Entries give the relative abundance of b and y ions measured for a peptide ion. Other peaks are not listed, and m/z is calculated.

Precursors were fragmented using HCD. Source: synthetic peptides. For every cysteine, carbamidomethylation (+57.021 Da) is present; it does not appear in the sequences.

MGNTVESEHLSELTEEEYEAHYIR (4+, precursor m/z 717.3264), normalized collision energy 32
ion at 175.119, 0.44 = y1
ion at 189.069, 0.44 = b2
ion at 288.203, 0.26 = y2
ion at 294.666, 0.27 = y4²⁺
ion at 303.112, 0.39 = b3
ion at 394.706, 0.09 = y6²⁺
ion at 404.160, 0.21 = b4
ion at 451.266, 0.68 = y3
ion at 476.238, 0.41 = y7²⁺
ion at 540.759, 0.17 = y8²⁺
ion at 588.325, 0.71 = y4
ion at 605.280, 0.22 = y9²⁺
ion at 657.785, 0.04 = b12²⁺
ion at 659.362, 1.00 = y5
ion at 669.802, 0.22 = y10²⁺
ion at 673.653, 0.19 = y16³⁺
ion at 714.327, 0.04 = b13²⁺
ion at 720.326, 0.32 = y11²⁺
ion at 745.678, 0.15 = y18³⁺
ion at 776.868, 0.19 = y12²⁺
ion at 788.405, 0.87 = y6
ion at 788.692, 0.29 = y19³⁺
ion at 821.715, 0.33 = y20³⁺
ion at 841.389, 0.10 = y13²⁺
ion at 855.398, 0.20 = y21³⁺
ion at 884.905, 0.39 = y14²⁺
ion at 893.412, 0.14 = y22³⁺
ion at 912.419, 0.25 = y23³⁺
ion at 941.447, 0.21 = y15²⁺
ion at 951.468, 0.89 = y7
ion at 985.404, 0.04 = b9
ion at 1009.976, 0.28 = y16²⁺
ion at 1074.498, 0.11 = y17²⁺
ion at 1080.511, 0.58 = y8
ion at 1098.488, 0.04 = b10
ion at 1118.014, 0.21 = y18²⁺
ion at 1182.535, 0.29 = y19²⁺
ion at 1209.553, 0.44 = y9
ion at 1232.069, 0.08 = y20²⁺
ion at 1282.593, 0.04 = y21²⁺
ion at 1338.596, 0.30 = y10
ion at 1339.615, 0.22 = y22²⁺
ion at 1439.644, 0.22 = y11
ion at 1552.728, 0.05 = y12
ion at 1768.802, 0.09 = y14

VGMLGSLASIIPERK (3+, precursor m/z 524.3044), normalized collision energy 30
ion at 147.113, 0.09 = y1
ion at 157.097, 0.14 = b2
ion at 265.158, 0.09 = y4²⁺
ion at 288.138, 0.19 = b3
ion at 303.214, 0.04 = y2
ion at 321.700, 0.03 = y5²⁺
ion at 401.222, 0.09 = b4
ion at 421.758, 0.05 = y7²⁺
ion at 457.277, 0.08 = y8²⁺
ion at 513.819, 0.05 = y9²⁺
ion at 529.309, 1.00 = y4
ion at 557.335, 0.09 = y10²⁺
ion at 585.846, 0.51 = y11²⁺
ion at 642.393, 0.76 = y5
ion at 658.359, 0.01 = b7
ion at 707.908, 0.18 = y13²⁺
ion at 729.396, 0.04 = b8
ion at 736.419, 0.58 = y14²⁺
ion at 755.477, 0.16 = y6
ion at 816.428, 0.02 = b9
ion at 842.509, 0.40 = y7
ion at 913.547, 0.39 = y8
ion at 1026.631, 0.05 = y9
ion at 1113.663, 0.01 = y10
ion at 1170.684, 0.06 = y11

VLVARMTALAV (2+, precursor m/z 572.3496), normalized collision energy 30
ion at 118.086, 0.34 = y1
ion at 189.123, 0.65 = y2
ion at 213.160, 0.36 = b2
ion at 302.207, 0.04 = y3
ion at 312.228, 0.05 = b3
ion at 386.231, 0.04 = b7²⁺
ion at 421.749, 0.21 = b8²⁺
ion at 478.292, 0.08 = b9²⁺
ion at 513.810, 0.03 = b10²⁺
ion at 539.366, 0.03 = b5
ion at 670.407, 0.02 = b6
ion at 761.434, 0.02 = y7
ion at 771.455, 0.17 = b7
ion at 832.471, 0.18 = y8
ion at 842.492, 0.83 = b8
ion at 931.539, 0.50 = y9
ion at 955.576, 1.00 = b9
ion at 1026.613, 0.40 = b10
ion at 1044.623, 0.04 = y10

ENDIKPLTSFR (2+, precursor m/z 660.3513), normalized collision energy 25
ion at 359.120, 0.38 = b3
ion at 424.753, 0.08 = y7²⁺
ion at 472.204, 0.15 = b4
ion at 481.295, 0.08 = y8²⁺
ion at 538.809, 0.08 = y9²⁺
ion at 595.830, 0.15 = y10²⁺
ion at 720.404, 1.00 = y6
ion at 848.499, 0.31 = y7

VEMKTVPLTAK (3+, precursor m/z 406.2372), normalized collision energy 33
ion at 147.113, 0.38 = y1
ion at 218.150, 0.27 = y2
ion at 229.118, 0.35 = b2
ion at 265.171, 0.45 = y5²⁺
ion at 319.198, 0.62 = y3
ion at 360.159, 0.02 = b3
ion at 429.276, 0.06 = y8²⁺
ion at 432.282, 0.38 = y4
ion at 488.254, 0.08 = b4
ion at 529.334, 1.00 = y5
ion at 589.301, 0.20 = b5
ion at 628.403, 0.11 = y6
ion at 688.370, 0.06 = b6
ion at 729.451, 0.27 = y7
ion at 857.545, 0.07 = y8

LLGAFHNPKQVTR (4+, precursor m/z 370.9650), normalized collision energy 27
ion at 175.119, 0.12 = y1
ion at 227.175, 0.09 = b2
ion at 276.167, 0.13 = y2
ion at 284.197, 0.01 = b3
ion at 316.198, 0.04 = y5²⁺
ion at 327.186, 0.08 = y8³⁺
ion at 364.724, 0.15 = y6²⁺
ion at 375.235, 0.32 = y3
ion at 376.209, 0.21 = y9³⁺
ion at 377.206, 0.02 = b7²⁺
ion at 399.888, 0.15 = y10³⁺
ion at 418.895, 0.71 = y11³⁺
ion at 421.746, 0.19 = y7²⁺
ion at 456.590, 0.18 = y12³⁺
ion at 490.275, 0.56 = y8²⁺
ion at 503.294, 0.63 = y4
ion at 563.809, 0.52 = y9²⁺
ion at 599.328, 0.22 = y10²⁺
ion at 627.839, 1.00 = y11²⁺
ion at 631.389, 0.06 = y5
ion at 728.441, 0.50 = y6
ion at 842.484, 0.26 = y7
ion at 979.543, 0.03 = y8

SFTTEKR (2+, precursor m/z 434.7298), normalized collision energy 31
ion at 175.119, 0.11 = y1
ion at 235.108, 0.19 = b2
ion at 267.156, 0.03 = y4²⁺
ion at 303.214, 0.20 = y2
ion at 317.680, 0.24 = y5²⁺
ion at 336.155, 0.03 = b3
ion at 391.214, 0.11 = y6²⁺
ion at 432.257, 0.09 = y3
ion at 533.304, 0.31 = y4
ion at 634.352, 1.00 = y5
ion at 781.420, 0.03 = y6

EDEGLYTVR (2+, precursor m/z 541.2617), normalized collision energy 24
ion at 175.119, 0.08 = y1
ion at 245.077, 0.12 = b2
ion at 274.187, 0.09 = y2
ion at 326.195, 0.01 = y5²⁺
ion at 374.119, 0.04 = b3
ion at 375.235, 0.43 = y3
ion at 419.227, 0.02 = y7²⁺
ion at 431.141, 0.02 = b4
ion at 538.298, 1.00 = y4
ion at 544.225, 0.04 = b5
ion at 651.382, 0.12 = y5
ion at 708.404, 0.35 = y6
ion at 837.446, 0.15 = y7
ion at 952.473, 0.03 = y8

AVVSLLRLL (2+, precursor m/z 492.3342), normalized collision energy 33
ion at 171.113, 0.39 = b2
ion at 245.186, 0.02 = y2
ion at 270.181, 0.06 = b3
ion at 401.287, 0.09 = y3
ion at 470.297, 0.04 = b5
ion at 514.371, 0.26 = y4
ion at 627.455, 0.25 = y5
ion at 714.487, 1.00 = y6
ion at 739.482, 0.05 = b7
ion at 813.556, 0.81 = y7

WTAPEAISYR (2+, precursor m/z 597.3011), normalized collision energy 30
ion at 175.119, 0.05 = y1
ion at 288.134, 0.16 = b2
ion at 338.182, 0.02 = y2
ion at 359.171, 0.02 = b3
ion at 418.219, 0.44 = y7²⁺
ion at 425.214, 0.14 = y3
ion at 453.738, 0.10 = y8²⁺
ion at 538.298, 0.10 = y4
ion at 609.336, 0.19 = y5
ion at 738.378, 0.12 = y6
ion at 835.431, 1.00 = y7
ion at 906.468, 0.59 = y8
ion at 1007.516, 0.23 = y9

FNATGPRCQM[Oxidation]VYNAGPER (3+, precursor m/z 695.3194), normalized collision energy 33
ion at 175.119, 0.30 = y1
ion at 262.119, 1.00 = b2
ion at 333.156, 0.27 = b3
ion at 401.214, 0.10 = y3
ion at 434.203, 0.08 = b4
ion at 452.708, 0.07 = b8²⁺
ion at 458.236, 0.47 = y4
ion at 516.738, 0.07 = b9²⁺
ion at 529.273, 0.46 = y5
ion at 590.255, 0.06 = b10²⁺
ion at 643.316, 0.72 = y6
ion at 744.379, 0.04 = b7
ion at 797.367, 0.23 = y13²⁺
ion at 806.379, 0.89 = y7
ion at 825.877, 0.65 = y14²⁺
ion at 876.401, 0.52 = y15²⁺
ion at 904.409, 0.06 = b8
ion at 905.448, 0.27 = y8
ion at 911.920, 0.69 = y16²⁺
ion at 968.941, 0.24 = y17²⁺
ion at 1032.468, 0.06 = b9
ion at 1179.503, 0.06 = b10
ion at 1180.542, 0.04 = y10

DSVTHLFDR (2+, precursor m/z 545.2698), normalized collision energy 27
ion at 175.119, 0.41 = y1
ion at 203.066, 0.25 = b2
ion at 290.146, 0.09 = y2
ion at 302.135, 0.19 = b3
ion at 344.182, 0.52 = y5²⁺
ion at 394.706, 1.00 = y6²⁺
ion at 403.182, 0.23 = b4
ion at 437.214, 0.50 = y3
ion at 444.240, 0.54 = y7²⁺
ion at 487.756, 0.72 = y8²⁺
ion at 540.241, 0.27 = b5
ion at 550.298, 0.76 = y4
ion at 653.325, 0.21 = b6
ion at 687.357, 0.83 = y5
ion at 788.405, 0.93 = y6
ion at 800.394, 0.05 = b7
ion at 887.473, 0.11 = y7
ion at 915.421, 0.18 = b8